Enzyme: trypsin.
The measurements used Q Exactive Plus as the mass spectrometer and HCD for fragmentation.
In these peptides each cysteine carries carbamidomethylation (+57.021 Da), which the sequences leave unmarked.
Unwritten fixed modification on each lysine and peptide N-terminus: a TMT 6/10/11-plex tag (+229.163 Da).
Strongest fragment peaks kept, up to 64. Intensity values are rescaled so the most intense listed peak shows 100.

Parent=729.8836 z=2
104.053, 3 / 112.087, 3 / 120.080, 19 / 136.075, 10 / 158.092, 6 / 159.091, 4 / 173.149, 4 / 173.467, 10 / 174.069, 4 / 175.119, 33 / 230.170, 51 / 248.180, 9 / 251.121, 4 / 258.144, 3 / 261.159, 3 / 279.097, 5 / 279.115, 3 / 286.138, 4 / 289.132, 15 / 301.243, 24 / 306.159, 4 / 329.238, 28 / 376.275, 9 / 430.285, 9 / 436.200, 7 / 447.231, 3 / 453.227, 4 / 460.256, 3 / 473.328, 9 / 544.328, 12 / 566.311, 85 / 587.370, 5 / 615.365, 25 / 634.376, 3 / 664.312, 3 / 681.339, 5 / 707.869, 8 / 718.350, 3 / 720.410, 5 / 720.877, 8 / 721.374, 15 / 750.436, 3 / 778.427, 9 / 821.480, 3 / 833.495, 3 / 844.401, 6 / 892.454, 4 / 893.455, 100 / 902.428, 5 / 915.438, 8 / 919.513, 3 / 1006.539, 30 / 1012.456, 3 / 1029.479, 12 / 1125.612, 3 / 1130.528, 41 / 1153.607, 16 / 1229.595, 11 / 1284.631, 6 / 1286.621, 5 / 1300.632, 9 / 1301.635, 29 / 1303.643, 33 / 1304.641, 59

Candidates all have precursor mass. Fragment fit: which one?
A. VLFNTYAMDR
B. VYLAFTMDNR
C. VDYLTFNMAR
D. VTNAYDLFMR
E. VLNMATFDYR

Answer: D, VTNAYDLFMR. The counts of b and y ions that match are 4 for A, 4 for B, 5 for C, 17 for D and 4 for E.

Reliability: 99%
Assigned peaks: 893.455: b6, 566.311: y4, 230.170: tag ion, 1130.528: y9, 175.119: y1, 1006.539: b7, 329.238: b1, 615.365: b4, 301.243: a1, 120.080: imm(F), 1153.607: b8, 721.374: prec-NH3++, 289.132: y2-NH3, 1029.479: y8, 544.328: b3, 136.075: imm(Y), 778.427: b5, 430.285: b2, 720.877: prec-H2O++, 915.438: y7, 436.200: y3-NH3, 844.401: y6, 158.092: y1-NH3, 279.097: int(YD), 587.370: a4, 681.339: y5, 453.227: y3, 306.159: y2, 251.121: int(FM-CO), 1125.612: a8, 750.436: a5, 1012.456: y8-NH3, 112.087: imm(R-NH3), 261.159: int(LF), 104.053: imm(M), 279.115: int(FM), 664.312: y5-NH3